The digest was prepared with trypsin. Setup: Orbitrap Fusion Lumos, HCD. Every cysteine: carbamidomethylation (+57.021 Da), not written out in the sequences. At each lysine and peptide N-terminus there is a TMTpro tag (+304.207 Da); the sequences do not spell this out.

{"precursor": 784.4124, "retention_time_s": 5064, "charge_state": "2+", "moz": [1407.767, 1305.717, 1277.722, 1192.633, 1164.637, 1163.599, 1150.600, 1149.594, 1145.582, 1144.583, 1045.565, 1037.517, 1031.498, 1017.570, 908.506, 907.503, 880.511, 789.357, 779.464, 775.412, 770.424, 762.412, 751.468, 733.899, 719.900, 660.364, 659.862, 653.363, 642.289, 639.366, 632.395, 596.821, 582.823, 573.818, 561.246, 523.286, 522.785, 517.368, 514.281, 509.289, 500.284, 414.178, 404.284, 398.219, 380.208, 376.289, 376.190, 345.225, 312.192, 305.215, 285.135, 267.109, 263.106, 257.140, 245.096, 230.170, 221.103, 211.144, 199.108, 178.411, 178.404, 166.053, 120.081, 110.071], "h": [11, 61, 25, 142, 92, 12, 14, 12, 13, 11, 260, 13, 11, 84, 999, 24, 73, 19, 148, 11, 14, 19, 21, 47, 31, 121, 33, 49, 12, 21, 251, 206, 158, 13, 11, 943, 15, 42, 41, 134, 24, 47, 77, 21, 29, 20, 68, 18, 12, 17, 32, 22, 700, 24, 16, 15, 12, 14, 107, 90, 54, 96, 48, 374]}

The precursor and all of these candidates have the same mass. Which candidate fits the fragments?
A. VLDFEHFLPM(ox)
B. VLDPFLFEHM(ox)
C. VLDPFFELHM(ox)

Answer: A, VLDFEHFLPM(ox). b and y ion matches: 15 for A, 4 for B and 4 for C.

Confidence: 98%
Peak assignments:
110.071,Imm-H
120.081,Imm-F
166.053,y_1+
199.108,y_2-CH4SO+
211.144,internal LP
245.096,y_2-H2O+
257.140,internal HF-CO
263.106,y_2+
267.109,internal EH
285.135,internal HF
305.215,intact tag
312.192,y_3-CH4SO+
376.190,y_3+
376.289,a_1+
398.219,internal HFL
404.284,b_1+
414.178,internal FEH
514.281,b_6-H2O++
517.368,b_2+
523.286,b_6++
561.246,internal FEHF
596.821,b_7++
632.395,b_3+
653.363,b_8++
751.468,a_4+
775.412,precursor-H2O++
779.464,b_4+
789.357,y_6+
880.511,a_5+
908.506,b_5+
1017.570,a_6+
1045.565,b_6+
1164.637,a_7+
1192.633,b_7+
1277.722,a_8+
1305.717,b_8+